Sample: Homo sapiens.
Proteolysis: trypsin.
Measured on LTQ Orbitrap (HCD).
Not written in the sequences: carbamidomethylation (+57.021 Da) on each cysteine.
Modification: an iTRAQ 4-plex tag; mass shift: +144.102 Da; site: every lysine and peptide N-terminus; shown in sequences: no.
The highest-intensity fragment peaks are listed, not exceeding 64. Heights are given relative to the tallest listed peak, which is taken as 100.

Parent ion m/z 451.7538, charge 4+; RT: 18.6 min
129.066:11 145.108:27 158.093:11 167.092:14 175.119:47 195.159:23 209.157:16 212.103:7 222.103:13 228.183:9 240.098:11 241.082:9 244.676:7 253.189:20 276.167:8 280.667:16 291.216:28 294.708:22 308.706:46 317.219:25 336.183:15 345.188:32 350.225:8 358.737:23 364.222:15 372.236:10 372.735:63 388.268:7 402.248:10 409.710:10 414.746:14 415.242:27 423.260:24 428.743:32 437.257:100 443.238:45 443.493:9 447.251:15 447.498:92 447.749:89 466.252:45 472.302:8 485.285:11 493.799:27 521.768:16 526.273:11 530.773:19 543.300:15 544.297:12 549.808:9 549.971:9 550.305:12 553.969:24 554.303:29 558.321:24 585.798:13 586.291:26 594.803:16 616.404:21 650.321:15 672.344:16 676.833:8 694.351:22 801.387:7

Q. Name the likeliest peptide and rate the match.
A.
1. KAQQELEEQTRR: 99%

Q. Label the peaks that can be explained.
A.
| m/z | ion |
|---|---|
| 175.119 | y1 |
| 280.667 | y4(2+) |
| 345.188 | y5(2+) |
| 409.710 | y6(2+) |
| 466.252 | y7(2+) |
| 530.773 | y8(2+) |
| 594.803 | y9(2+) |
| 694.351 | y11(2+) |
| 209.157 | b1(2+) |
| 244.676 | b2(2+) |
| 616.404 | b3 |
| 308.706 | b3(2+) |
| 372.735 | b4(2+) |
| 437.257 | b5(2+) |
| 493.799 | b6(2+) |
| 558.321 | b7(2+) |
| 158.093 | y1-NH3 |
| 415.242 | y3-NH3 |
| 543.300 | y4-NH3 |
| 672.344 | y5-NH3 |
| 336.183 | y5-H2O(2+) |
| 801.387 | y6-NH3 |
| 521.768 | y8-H2O(2+) |
| 585.798 | y9-H2O(2+) |
| 586.291 | y9-NH3(2+) |
| 650.321 | y10-NH3(2+) |
| 364.222 | b4-NH3(2+) |
| 428.743 | b5-NH3(2+) |
| 485.285 | b6-NH3(2+) |
| 549.808 | b7-NH3(2+) |
| 447.251 | precursor-H2O(4+) |
| 447.498 | precursor-NH3(4+) |
| 145.108 | whole tag |
| 447.749 | precursor-NH3(4+) iso1 |
| 550.305 | b7-NH3(2+) iso1 |

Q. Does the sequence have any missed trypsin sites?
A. 2, namely after K1 and R11.

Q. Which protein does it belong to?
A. Moesin (MSN, P26038), residues 360 to 371.